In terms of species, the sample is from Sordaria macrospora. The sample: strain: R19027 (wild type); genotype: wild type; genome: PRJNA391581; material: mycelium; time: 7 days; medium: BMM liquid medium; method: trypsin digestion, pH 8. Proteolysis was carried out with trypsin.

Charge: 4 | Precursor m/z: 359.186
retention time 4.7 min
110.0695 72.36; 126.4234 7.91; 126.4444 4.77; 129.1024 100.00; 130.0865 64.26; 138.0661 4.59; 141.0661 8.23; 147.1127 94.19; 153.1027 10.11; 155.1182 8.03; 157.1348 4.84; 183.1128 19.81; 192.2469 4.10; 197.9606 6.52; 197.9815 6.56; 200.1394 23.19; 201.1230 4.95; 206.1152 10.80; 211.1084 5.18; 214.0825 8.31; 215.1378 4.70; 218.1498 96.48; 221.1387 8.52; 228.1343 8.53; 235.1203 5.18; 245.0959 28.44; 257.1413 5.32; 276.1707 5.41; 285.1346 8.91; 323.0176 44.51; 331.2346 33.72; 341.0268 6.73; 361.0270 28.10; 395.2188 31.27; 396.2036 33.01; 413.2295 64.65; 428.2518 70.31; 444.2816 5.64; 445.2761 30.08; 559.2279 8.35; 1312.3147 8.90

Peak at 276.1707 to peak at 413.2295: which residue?
Difference 137.0588, in line with histidine (H) (residue mass 137.0589).

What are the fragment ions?
y(1) 147.1127 | y(2) 218.1498 | y(3) 331.2346 | y(4) 445.2761 | b(2) 276.1707 | b(3) 413.2295 | y(1)-H2O 129.1024 | y(1)-NH3 130.0865 | y(2)-H2O 200.1394 | y(2)-NH3 201.1230 | y(4)-NH3 428.2518 | b(3)-H2O 395.2188 | b(3)-NH3 396.2036 | internal NL 228.1343 | internal HP 235.1203 | internal PM(ox) 245.0959 | internal FH-CO 257.1413 | internal FH 285.1346 | imm(H) 110.0695

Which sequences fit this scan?
KFHPM(ox)SSGTNLAK, probability 0.99

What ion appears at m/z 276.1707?
You are looking at b(2) at m/z 276.1707, which corresponds to the first 2 residues (KF), charge 1+.

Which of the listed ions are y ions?
y1, y2, y3 and y4.

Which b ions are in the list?
b2 and b3.